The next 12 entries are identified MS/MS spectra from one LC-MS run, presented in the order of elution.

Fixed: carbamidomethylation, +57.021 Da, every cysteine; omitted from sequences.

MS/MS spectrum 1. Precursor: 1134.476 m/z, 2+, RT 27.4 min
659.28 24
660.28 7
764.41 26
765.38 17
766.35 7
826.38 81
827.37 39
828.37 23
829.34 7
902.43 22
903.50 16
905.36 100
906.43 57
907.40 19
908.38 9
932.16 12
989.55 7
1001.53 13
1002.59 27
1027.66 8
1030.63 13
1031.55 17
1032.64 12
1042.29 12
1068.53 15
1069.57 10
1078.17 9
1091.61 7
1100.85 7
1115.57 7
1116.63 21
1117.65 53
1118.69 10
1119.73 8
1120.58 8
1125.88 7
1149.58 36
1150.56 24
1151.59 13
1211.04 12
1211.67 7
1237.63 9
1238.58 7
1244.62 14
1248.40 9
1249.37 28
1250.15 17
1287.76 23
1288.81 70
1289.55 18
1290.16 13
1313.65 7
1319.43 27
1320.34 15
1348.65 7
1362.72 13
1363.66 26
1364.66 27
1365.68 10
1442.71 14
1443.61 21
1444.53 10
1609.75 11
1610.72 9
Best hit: GGRLCDKDVNECSQENGGCL (90%)
Modified residues: only the fixed ones | Calculated mass: 2266.9365 Da | Matched intensity: 13%
Annotated peaks: {"1249.37": "y11-H2O", "659.28": "b6", "902.43": "b8", "903.50": "b8 13C", "1244.62": "b11", "1001.53": "b9", "1609.75": "y14", "1610.72": "y14 13C", "1115.57": "b10", "1348.65": "y12-H2O", "660.28": "b6 13C"}

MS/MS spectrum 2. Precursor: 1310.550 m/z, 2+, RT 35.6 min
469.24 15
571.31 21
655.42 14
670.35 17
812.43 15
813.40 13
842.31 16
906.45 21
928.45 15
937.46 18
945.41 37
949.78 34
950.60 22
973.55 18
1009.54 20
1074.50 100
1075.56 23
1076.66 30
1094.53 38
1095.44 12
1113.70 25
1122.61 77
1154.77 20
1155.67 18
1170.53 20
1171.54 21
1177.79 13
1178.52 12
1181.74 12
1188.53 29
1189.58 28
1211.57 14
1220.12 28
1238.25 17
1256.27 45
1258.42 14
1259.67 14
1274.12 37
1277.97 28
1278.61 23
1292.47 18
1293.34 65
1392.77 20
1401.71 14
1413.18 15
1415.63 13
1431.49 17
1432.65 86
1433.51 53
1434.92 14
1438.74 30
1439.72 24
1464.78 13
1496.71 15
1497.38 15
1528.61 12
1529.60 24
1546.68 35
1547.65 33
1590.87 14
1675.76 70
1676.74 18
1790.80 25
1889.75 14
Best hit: CSEPEKVDKDNEDFQESNRMY (99%)
Modified residues: only the fixed ones | Calculated mass: 2619.0853 Da | Matched intensity: 54%
Annotated peaks: {"1074.50": "y8", "1432.65": "y11", "1122.61": "y18++", "1675.76": "y13", "1433.51": "y11 13C", "945.41": "b8", "1546.68": "b13", "1547.65": "y12", "1076.66": "b18++", "1188.53": "b10", "1220.12": "b20++", "1189.58": "y9", "1790.80": "y14", "1113.70": "y18-H2O++", "1529.60": "y12-H2O or b13-NH3", "1075.56": "y8 13C", "1171.54": "b10-NH3 or y9-H2O", "1170.53": "b10-H2O", "1009.54": "y16++", "1154.77": "b19++", "670.35": "y5", "469.24": "y3", "812.43": "b7-H2O", "928.45": "b8-NH3", "1889.75": "y15", "1415.63": "y11-NH3", "1528.61": "b13-H2O"}

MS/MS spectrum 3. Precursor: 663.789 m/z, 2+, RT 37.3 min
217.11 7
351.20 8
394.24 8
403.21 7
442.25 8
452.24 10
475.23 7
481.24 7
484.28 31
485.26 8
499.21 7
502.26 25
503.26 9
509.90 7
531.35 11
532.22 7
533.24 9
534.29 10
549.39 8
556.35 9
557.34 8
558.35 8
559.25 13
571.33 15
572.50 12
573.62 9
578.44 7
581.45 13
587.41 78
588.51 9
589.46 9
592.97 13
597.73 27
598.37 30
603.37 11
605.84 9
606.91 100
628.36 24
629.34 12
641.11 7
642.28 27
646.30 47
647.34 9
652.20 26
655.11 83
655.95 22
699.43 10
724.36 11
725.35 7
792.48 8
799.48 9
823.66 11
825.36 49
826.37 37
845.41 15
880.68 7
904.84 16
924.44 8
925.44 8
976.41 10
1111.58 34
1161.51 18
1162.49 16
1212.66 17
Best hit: GEDTVTDEEGKF (90%)
Modified residues: none | Calculated mass: 1325.5623 Da | Matched intensity: 27%
Annotated peaks: {"655.11": "p-H2O++", "825.36": "y7", "484.28": "b5-H2O", "502.26": "b5", "1161.51": "b11", "1162.49": "b11 13C", "581.45": "b11++", "724.36": "y6", "603.37": "b6", "976.41": "b9", "503.26": "b5 13C", "924.44": "y8", "351.20": "y3", "485.26": "b5-H2O 13C", "403.21": "b4"}

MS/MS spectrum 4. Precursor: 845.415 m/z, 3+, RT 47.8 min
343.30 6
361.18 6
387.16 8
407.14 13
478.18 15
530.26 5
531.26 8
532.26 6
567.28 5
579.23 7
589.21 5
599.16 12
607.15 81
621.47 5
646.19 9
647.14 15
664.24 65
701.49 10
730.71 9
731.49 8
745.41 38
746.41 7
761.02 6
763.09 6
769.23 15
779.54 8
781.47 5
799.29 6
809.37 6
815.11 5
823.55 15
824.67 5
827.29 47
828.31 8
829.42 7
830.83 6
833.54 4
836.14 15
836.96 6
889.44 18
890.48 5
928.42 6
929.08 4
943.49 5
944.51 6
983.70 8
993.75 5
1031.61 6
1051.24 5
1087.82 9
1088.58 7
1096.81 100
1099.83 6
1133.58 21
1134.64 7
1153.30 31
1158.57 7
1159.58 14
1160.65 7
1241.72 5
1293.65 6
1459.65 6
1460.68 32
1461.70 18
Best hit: TKLPECREVKCPFPSRPDNGF (90%)
Modified residues: only the fixed ones | Calculated mass: 2533.2206 Da | Matched intensity: 36%
Annotated peaks: {"1096.81": "y18++", "1153.30": "y19++", "1133.58": "y10", "889.44": "y8", "769.23": "y19+++", "647.14": "y11++", "823.55": "b13++", "701.49": "b11++", "1087.82": "y18-H2O++ or y18-NH3++", "983.70": "y16++", "531.26": "y5-H2O", "1134.64": "y10 13C", "1293.65": "y11", "761.02": "y13++", "343.30": "b3", "1099.83": "b18++", "890.48": "y8 13C", "621.47": "b10++", "993.75": "b16++", "567.28": "y10++", "1241.72": "b10"}

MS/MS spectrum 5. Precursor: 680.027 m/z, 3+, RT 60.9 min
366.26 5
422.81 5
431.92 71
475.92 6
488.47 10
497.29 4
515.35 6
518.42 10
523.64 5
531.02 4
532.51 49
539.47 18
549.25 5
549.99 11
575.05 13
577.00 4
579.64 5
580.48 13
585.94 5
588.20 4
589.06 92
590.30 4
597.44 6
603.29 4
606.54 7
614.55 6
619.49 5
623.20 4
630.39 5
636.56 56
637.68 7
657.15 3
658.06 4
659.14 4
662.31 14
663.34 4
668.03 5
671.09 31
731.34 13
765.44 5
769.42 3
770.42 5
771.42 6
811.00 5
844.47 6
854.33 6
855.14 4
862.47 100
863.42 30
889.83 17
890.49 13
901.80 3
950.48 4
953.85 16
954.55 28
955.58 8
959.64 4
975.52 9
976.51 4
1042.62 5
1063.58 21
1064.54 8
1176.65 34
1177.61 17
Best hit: VTQLQHNEIIPSEAM[+15.9949]AKL (99%)
Modified residues: oxidation on M15 | Calculated mass: 2037.0565 Da | Matched intensity: 63%
Annotated peaks: {"862.47": "y8", "589.06": "b10++", "431.92": "y8++", "636.56": "b17+++", "532.51": "b9++", "1176.65": "b10", "863.42": "y8 13C", "1063.58": "b9", "1177.61": "b10 13C", "889.83": "b16++", "953.85": "b17++", "488.47": "y9++", "975.52": "y9", "1064.54": "b9 13C", "844.47": "y8-H2O", "765.44": "y7", "549.25": "y5", "976.51": "y9 13C", "950.48": "b8"}

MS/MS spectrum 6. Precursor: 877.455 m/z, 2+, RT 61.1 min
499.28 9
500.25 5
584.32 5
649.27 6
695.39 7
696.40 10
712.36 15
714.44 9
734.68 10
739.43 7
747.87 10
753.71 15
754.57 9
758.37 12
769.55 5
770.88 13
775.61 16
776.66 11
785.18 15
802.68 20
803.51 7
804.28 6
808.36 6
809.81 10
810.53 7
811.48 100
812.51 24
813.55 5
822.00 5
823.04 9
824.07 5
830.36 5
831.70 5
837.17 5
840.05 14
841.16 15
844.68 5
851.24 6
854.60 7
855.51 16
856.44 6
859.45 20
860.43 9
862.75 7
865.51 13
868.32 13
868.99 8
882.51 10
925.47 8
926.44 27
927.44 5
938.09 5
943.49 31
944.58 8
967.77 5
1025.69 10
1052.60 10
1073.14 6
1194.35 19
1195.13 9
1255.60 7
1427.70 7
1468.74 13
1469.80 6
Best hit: NVISCQGLAPSQGRPGL (99%)
Modified residues: only the fixed ones | Calculated mass: 1752.8941 Da | Matched intensity: 48%
Annotated peaks: {"811.48": "y8", "943.49": "b9", "926.44": "b9-NH3", "812.51": "y8 13C", "855.51": "b8-NH3", "770.88": "y15++", "1468.74": "b14", "865.51": "y9-NH3", "868.32": "p-H2O++", "696.40": "y7-H2O", "882.51": "y9", "1052.60": "y11", "499.28": "y5", "714.44": "y7", "925.47": "b9-H2O", "944.58": "b9 13C", "854.60": "b8-H2O", "1255.60": "b12", "1427.70": "y14", "856.44": "b8-NH3 13C", "1469.80": "b14 13C", "927.44": "b9-NH3 13C"}

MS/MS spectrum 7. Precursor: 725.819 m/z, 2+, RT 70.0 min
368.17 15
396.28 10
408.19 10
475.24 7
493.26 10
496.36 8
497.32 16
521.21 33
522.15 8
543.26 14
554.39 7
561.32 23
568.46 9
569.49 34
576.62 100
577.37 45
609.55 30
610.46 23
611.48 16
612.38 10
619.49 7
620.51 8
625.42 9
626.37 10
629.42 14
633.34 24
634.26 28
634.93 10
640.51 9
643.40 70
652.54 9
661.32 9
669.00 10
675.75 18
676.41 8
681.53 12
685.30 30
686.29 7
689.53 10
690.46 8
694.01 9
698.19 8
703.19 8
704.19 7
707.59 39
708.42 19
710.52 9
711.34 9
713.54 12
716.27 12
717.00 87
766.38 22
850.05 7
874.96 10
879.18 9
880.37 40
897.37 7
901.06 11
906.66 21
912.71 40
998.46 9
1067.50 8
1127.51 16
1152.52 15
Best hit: TLHM[+15.9949]WPDTEGTF (98%)
Modified residues: oxidation on M4 | Calculated mass: 1449.6235 Da | Matched intensity: 22%
Annotated peaks: {"717.00": "p-H2O++", "643.40": "b11++", "685.30": "b5", "766.38": "y7", "1127.51": "b9", "998.46": "b8", "897.37": "b7", "554.39": "y5", "686.29": "b5 13C"}

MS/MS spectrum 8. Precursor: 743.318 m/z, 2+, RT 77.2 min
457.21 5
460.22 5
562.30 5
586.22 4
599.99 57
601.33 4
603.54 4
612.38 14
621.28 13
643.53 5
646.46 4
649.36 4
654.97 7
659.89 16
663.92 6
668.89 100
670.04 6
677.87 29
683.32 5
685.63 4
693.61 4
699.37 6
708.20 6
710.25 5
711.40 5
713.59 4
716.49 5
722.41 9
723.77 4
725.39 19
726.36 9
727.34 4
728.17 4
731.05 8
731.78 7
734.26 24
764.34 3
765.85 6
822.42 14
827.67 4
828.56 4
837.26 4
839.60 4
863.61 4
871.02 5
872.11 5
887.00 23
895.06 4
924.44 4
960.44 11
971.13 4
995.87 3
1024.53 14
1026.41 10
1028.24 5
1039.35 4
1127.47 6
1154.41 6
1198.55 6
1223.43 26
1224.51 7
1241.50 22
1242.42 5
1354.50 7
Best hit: SLSATDM[+15.9949]DSDDSLL (99%)
Modified residues: oxidation on M7 | Calculated mass: 1484.6188 Da | Matched intensity: 25%
Annotated peaks: {"1223.43": "b12-H2O", "734.26": "p-H2O++", "1241.50": "b12", "1026.41": "y9", "722.41": "b7", "1224.51": "b12-H2O 13C", "1354.50": "b13", "1154.41": "b11", "1198.55": "y11", "1127.47": "y10", "1242.42": "b12 13C", "460.22": "b5", "562.30": "y5", "1039.35": "b10", "837.26": "b8", "924.44": "b9", "649.36": "y6", "764.34": "y7"}

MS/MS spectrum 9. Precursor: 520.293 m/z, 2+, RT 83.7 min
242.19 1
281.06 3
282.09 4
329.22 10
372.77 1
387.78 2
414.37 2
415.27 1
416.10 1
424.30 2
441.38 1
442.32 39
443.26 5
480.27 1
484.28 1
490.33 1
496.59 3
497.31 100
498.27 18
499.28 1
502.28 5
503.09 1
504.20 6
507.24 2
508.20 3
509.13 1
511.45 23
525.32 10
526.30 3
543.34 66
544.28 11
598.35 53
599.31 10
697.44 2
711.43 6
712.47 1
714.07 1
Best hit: SIQLTPGGGPL (90%)
Modified residues: none | Calculated mass: 1038.5710 Da | Matched intensity: 89%
Annotated peaks: {"497.31": "y6", "543.34": "b5", "598.35": "y7", "442.32": "b4", "511.45": "p-H2O++", "498.27": "y6 13C", "544.28": "b5 13C", "599.31": "y7 13C", "525.32": "b5-H2O", "329.22": "b3", "711.43": "y8", "443.26": "b4 13C", "414.37": "a4", "424.30": "b4-H2O", "697.44": "b7", "712.47": "y8 13C"}

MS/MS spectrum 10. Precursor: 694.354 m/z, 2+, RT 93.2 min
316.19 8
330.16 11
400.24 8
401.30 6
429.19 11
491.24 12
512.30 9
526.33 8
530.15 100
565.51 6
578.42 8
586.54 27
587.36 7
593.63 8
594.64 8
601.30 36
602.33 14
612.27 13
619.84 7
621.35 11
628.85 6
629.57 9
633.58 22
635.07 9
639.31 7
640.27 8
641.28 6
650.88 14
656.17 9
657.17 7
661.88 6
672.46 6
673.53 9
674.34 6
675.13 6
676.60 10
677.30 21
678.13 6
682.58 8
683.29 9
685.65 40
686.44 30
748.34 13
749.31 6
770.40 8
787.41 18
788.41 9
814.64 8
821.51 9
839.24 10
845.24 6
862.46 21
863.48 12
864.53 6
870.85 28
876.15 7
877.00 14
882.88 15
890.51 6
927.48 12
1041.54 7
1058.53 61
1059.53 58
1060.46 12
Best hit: TDIPVNFPKNGW (90%)
Modified residues: none | Calculated mass: 1386.6932 Da | Matched intensity: 44%
Annotated peaks: {"530.15": "y9++", "1058.53": "y9", "685.65": "p-H2O++", "601.30": "y5", "586.54": "y10++", "862.46": "y7", "787.41": "b7", "602.33": "y5 13C", "748.34": "y6", "863.48": "y7 13C", "330.16": "b3", "788.41": "b7 13C", "640.27": "b6", "770.40": "b7-NH3", "526.33": "b5", "1041.54": "y9-NH3", "749.31": "y6 13C"}

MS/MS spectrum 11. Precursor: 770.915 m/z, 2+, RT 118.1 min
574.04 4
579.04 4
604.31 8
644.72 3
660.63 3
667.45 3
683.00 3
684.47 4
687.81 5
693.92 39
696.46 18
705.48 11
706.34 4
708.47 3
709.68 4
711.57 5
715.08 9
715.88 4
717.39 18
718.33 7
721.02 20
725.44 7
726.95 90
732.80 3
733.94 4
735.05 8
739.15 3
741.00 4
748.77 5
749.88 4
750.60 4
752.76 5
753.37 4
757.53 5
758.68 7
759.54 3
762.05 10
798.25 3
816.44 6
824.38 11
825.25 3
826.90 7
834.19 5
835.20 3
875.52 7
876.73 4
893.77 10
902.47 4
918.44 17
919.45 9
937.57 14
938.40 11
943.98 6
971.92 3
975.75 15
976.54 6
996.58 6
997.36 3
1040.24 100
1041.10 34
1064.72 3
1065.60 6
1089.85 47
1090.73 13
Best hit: GPLLGDTAVIQGDTAL (90%)
Modified residues: none | Calculated mass: 1539.8144 Da | Matched intensity: 13%
Annotated peaks: {"717.39": "y7", "937.57": "b10", "824.38": "b9", "762.05": "p-H2O++", "604.31": "y6", "725.44": "b8", "718.33": "y7 13C", "1065.60": "b11", "816.44": "y8", "825.25": "b9 13C"}

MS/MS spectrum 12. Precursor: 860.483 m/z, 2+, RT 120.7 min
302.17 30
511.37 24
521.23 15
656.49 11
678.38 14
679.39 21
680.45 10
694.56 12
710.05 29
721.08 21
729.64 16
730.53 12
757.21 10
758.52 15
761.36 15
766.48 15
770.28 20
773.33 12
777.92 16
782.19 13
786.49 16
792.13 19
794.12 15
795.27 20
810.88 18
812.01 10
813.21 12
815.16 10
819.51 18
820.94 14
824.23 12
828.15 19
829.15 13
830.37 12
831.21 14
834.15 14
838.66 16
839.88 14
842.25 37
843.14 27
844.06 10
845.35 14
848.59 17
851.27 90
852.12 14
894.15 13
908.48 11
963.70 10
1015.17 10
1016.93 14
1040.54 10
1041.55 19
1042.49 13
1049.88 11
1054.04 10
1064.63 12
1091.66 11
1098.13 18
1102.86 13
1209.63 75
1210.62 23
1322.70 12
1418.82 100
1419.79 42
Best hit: GVKLLPAFHTPSGIPW (99%)
Modified residues: none | Calculated mass: 1718.9508 Da | Matched intensity: 41%
Annotated peaks: {"1418.82": "b14", "851.27": "p-H2O++", "1209.63": "y11", "1419.79": "b14 13C", "302.17": "y2", "511.37": "b5", "1210.62": "y11 13C", "679.39": "b7", "1041.55": "y9", "521.23": "y9++", "1042.49": "y9 13C", "1322.70": "y12", "1064.63": "b10", "656.49": "y6", "963.70": "b9", "680.45": "b7 13C"}

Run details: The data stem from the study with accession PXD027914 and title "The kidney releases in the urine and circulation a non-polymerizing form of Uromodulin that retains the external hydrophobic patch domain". The sample material stems from Homo sapiens. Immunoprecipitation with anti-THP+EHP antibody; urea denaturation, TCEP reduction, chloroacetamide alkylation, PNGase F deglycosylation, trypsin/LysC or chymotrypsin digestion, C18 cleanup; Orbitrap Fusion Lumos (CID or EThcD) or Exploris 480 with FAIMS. Sample details: method: Orbitrap Fusion Lumos, chymotrypsin digest, CID. Enzymatic digestion was performed using chymotrypsin. Fragmentation method: CID. Fragment m/z values are accurate only to about 0.5.